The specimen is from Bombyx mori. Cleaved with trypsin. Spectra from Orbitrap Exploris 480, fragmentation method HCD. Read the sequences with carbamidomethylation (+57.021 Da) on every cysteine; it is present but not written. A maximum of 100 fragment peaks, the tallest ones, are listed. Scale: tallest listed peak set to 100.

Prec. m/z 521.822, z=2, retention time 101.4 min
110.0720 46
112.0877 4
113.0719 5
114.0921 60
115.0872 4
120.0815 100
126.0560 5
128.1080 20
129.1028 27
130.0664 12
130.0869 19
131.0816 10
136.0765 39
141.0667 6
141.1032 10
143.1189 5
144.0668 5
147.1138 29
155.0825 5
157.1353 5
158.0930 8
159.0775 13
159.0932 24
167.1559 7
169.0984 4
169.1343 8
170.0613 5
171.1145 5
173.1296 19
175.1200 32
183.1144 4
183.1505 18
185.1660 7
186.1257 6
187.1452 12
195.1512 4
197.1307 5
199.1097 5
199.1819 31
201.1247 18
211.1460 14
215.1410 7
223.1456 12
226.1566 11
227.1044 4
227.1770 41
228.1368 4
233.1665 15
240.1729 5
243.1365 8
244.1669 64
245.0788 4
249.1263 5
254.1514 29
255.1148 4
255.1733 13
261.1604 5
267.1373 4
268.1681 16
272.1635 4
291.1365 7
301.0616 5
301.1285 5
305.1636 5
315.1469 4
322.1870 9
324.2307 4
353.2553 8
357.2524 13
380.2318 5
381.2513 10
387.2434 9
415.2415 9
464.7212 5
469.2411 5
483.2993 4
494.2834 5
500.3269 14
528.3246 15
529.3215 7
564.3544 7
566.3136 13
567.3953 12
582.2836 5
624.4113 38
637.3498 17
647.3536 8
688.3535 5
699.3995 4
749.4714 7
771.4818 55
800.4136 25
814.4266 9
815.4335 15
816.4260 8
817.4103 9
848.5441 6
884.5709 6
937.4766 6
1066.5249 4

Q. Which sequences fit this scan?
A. ASIFGPILPK
How sure: 99%

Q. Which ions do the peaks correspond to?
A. imm F at 120.0815, y1-H2O at 129.1028, y1-NH3 at 130.0869, a2 at 131.0816, b2-H2O at 141.0667, y1 at 147.1138, b2 at 159.0775, y2-H2O at 226.1566, y2 at 244.1669, b3-H2O at 254.1514, GPI internal at 268.1681, b3 at 272.1635, PIL internal at 324.2307, y3 at 357.2524, GPIL internal at 381.2513, y5 at 567.3953, y6 at 624.4113, y7 at 771.4818, y8 at 884.5709

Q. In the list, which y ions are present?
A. y1, y2, y3, y5, y6, y7 and y8.

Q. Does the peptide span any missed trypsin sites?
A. No site was missed.